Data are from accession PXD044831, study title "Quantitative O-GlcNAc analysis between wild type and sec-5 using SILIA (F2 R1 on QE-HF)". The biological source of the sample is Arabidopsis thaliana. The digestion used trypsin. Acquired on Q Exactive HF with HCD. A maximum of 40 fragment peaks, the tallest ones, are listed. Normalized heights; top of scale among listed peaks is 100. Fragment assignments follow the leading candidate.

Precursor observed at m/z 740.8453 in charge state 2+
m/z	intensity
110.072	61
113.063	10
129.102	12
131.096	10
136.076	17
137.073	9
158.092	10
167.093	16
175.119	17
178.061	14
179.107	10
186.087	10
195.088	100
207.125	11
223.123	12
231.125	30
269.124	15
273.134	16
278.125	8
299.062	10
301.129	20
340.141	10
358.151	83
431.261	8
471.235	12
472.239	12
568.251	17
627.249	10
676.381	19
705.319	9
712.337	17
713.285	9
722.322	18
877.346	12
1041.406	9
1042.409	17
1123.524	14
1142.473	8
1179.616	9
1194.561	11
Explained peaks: 158.092: a2 | 175.119: y1 | 186.087: b2 | 269.124: b3-H2O | 676.381: y5 | 1123.524: y9 | 1194.561: y10
Proposed sequence: NATAGTC[+57.0215]EEMIKR (about even, 45%); else NATAGTC[+57.0215]EEMLKR (about even, 45%)
Mass alone cannot separate the I and L versions.
Precursor neutral mass: 1479.676 Da